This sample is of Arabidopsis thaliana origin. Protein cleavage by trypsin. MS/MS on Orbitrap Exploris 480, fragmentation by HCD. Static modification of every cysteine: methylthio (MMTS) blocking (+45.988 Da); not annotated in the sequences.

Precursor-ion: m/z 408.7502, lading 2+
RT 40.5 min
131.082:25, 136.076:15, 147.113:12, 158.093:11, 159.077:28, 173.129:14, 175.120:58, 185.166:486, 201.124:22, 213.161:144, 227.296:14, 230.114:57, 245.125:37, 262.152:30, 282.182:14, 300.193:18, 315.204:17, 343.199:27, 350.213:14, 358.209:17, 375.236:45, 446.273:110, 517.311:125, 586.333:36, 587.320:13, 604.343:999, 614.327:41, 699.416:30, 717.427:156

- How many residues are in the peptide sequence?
  Residue count: 8.

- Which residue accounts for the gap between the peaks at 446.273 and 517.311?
  Between the peaks lies a gap of 71.038, matching alanine (A), for which the residue mass is 71.037.

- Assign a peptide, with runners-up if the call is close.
  VLSAAISR
Match confidence: 0.99
Other candidates: none found

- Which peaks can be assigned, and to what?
  131.082 -> internal SA-CO, 158.093 -> y1-NH3, 159.077 -> internal SA, 173.129 -> internal LS-CO, 175.120 -> y1, 185.166 -> a2, 201.124 -> internal LS, 213.161 -> b2, 230.114 -> internal SAA, 245.125 -> y2-NH3, 262.152 -> y2, 282.182 -> b3-H2O, 300.193 -> b3, 343.199 -> internal LSAA, 350.213 -> y7-H2O++, 358.209 -> y3-NH3, 375.236 -> y3, 446.273 -> y4, 517.311 -> y5, 586.333 -> y6-H2O, 587.320 -> y6-NH3, 604.343 -> y6, 699.416 -> y7-H2O, 717.427 -> y7

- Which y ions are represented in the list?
  y1, y2, y3, y4, y5, y6 and y7.

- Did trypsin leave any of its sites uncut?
  No missed sites.

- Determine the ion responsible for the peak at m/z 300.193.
  The annotation at m/z 300.193 is b3, which stands for the first 3 residues (VLS), charge 1+.